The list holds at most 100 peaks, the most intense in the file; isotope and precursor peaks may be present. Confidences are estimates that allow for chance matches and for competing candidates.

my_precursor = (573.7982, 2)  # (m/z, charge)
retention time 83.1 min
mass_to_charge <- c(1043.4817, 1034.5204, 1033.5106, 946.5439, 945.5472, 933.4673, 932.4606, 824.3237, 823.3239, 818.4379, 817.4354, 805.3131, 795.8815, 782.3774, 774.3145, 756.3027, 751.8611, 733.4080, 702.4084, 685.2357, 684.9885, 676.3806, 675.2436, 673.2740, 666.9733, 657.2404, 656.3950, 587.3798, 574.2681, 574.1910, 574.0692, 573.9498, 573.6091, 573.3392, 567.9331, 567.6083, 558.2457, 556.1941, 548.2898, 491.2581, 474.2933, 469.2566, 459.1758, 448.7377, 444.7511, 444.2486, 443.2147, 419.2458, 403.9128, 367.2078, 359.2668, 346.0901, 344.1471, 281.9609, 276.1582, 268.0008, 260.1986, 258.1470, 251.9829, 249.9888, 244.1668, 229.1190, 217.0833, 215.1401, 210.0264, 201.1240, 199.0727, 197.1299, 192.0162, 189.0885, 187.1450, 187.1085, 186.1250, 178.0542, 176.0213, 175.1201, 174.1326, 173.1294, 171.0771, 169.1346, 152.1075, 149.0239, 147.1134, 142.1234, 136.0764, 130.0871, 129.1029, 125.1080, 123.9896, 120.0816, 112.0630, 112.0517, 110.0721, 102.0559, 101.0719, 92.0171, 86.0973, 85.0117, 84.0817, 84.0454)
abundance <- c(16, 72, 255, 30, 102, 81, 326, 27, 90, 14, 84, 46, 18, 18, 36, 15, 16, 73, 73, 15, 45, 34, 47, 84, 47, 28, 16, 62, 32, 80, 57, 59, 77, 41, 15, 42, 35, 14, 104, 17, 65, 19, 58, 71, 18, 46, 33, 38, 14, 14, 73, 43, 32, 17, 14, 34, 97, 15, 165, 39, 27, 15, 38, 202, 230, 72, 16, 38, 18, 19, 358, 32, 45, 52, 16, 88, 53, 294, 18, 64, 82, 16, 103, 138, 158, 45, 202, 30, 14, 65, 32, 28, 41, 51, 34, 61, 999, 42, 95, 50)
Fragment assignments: [(147.11, "y1 +K"), (260.20, "y2 +I"), (359.27, "y3 +V"), (474.29, "y4 +D"), (587.38, "y5 +L"), (702.41, "y6 +D"), (817.44, "y7 +D"), (932.46, "y8 +D"), (1033.51, "y9 +T"), (215.14, "b2 +LT"), (129.10, "y1-18"), (130.09, "y1-17"), (197.13, "b2-18"), (187.15, "a2"), (189.09, "int. TD-28"), (199.07, "int. TD-18"), (201.12, "int. DL-28"), (217.08, "int. TD"), (229.12, "int. DL"), (344.15, "int. DDL"), (346.09, "int. DDD"), (443.21, "int. DLDV"), (459.18, "int. DDDL"), (84.08, "immonium K-17"), (86.10, "immonium L/I"), (818.44, "y7+i"), (933.47, "y8+i"), (1034.52, "y9+i")]
Candidates: {"LTDDDLDVIK": 0.99}
PTMs: none; Calculated monoisotopic mass: 1145.5816 Da; Mass error: +0.2 ppm; Share of listed intensity explained: 49%; Bonds covered: 9 of 9

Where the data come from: Proteins were digested with trypsin. Instrument for these spectra: Q Exactive.